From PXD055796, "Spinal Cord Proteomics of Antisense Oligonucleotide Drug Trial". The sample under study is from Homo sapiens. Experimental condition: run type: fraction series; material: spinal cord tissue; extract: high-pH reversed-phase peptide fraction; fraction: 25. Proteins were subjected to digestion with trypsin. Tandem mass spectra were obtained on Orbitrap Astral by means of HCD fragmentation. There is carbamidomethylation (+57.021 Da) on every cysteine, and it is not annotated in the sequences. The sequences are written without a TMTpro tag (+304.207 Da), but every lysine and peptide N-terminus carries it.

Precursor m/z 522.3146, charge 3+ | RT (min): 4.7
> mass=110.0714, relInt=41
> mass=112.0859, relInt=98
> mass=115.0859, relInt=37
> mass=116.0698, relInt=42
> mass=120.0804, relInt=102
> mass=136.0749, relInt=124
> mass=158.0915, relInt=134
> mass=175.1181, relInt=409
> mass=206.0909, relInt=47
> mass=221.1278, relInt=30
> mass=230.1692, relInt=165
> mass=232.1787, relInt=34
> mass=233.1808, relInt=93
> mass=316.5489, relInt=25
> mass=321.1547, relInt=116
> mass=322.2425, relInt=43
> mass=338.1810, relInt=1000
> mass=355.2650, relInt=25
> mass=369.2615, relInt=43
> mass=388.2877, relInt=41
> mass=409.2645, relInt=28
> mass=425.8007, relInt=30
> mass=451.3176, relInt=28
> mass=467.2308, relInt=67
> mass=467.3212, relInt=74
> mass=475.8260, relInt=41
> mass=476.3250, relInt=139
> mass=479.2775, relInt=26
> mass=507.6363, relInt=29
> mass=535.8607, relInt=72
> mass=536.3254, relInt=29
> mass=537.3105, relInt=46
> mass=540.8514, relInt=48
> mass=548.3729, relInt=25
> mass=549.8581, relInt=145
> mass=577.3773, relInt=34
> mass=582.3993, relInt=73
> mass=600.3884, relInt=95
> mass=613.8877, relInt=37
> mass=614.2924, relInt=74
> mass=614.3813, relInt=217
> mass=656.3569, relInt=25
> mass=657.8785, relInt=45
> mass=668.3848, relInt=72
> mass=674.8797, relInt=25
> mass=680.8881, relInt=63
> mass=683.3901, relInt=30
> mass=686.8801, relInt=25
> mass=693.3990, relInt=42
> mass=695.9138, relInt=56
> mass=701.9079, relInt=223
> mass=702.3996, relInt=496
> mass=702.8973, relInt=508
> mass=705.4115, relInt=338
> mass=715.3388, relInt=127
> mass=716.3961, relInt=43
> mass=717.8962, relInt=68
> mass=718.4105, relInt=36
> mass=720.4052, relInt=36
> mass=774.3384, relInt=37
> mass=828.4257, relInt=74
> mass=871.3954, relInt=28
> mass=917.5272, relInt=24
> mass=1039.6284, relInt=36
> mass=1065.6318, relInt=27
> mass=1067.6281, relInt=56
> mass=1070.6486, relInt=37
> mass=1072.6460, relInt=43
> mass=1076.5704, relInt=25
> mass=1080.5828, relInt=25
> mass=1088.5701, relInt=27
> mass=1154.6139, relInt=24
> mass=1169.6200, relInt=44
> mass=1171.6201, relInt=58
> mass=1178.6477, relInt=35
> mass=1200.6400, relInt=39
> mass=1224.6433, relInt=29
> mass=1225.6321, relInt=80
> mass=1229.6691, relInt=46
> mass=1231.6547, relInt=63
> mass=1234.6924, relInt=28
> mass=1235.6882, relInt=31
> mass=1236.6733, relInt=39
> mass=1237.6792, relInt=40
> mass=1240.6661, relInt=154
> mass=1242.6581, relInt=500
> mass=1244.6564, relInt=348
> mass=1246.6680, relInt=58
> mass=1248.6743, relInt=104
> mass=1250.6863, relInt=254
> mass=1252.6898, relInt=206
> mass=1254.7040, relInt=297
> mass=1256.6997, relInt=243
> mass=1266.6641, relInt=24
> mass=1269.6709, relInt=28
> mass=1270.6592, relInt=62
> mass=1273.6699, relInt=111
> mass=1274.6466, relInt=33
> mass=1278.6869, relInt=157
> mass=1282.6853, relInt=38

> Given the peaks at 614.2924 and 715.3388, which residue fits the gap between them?
The difference is 101.0464, which corresponds to threonine (T), residue mass 101.0477.

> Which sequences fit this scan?
KLTFEYR (very strong)

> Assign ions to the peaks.
| m/z | ion |
|---|---|
| 338.1810 | y2 |
| 175.1181 | y1 |
| 614.3813 | b5++ |
| 549.8581 | b4++ |
| 476.3250 | b3++ |
| 158.0915 | y1-NH3 |
| 715.3388 | y5 |
| 136.0749 | imm Y |
| 321.1547 | y2-NH3 |
| 120.0804 | imm F |
| 112.0859 | imm R-NH3 |
| 467.3212 | b3-H2O++ |
| 828.4257 | y6 |
| 614.2924 | y4 |
| 695.9138 | b6++ |
| 540.8514 | b4-H2O++ |
| 369.2615 | b1++ |
| 425.8007 | b2++ |